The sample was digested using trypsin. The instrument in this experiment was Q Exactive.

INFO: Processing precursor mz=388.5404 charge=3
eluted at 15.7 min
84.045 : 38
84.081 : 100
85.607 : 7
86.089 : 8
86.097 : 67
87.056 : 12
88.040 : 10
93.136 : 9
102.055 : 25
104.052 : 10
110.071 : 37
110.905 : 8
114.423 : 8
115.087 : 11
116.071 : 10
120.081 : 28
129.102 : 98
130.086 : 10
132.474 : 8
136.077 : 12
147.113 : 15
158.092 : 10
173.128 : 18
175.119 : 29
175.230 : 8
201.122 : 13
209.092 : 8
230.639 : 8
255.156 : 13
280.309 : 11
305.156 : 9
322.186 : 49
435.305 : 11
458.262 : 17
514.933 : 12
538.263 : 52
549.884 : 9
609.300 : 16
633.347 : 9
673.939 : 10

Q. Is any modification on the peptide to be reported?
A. No modification to report.

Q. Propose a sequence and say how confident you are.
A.
1. TKVEPASEFR (high)

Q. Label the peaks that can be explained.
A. E-H2O immonium = 84.045 | K-NH3 immonium = 84.081 | E immonium = 102.055 | F immonium = 120.081 | y1-NH3 = 158.092 | y1 = 175.119 | y5^2 = 305.156 | y2 = 322.186 | b4 = 458.262 | y4 = 538.263 | y5 = 609.300

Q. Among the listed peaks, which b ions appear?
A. b4.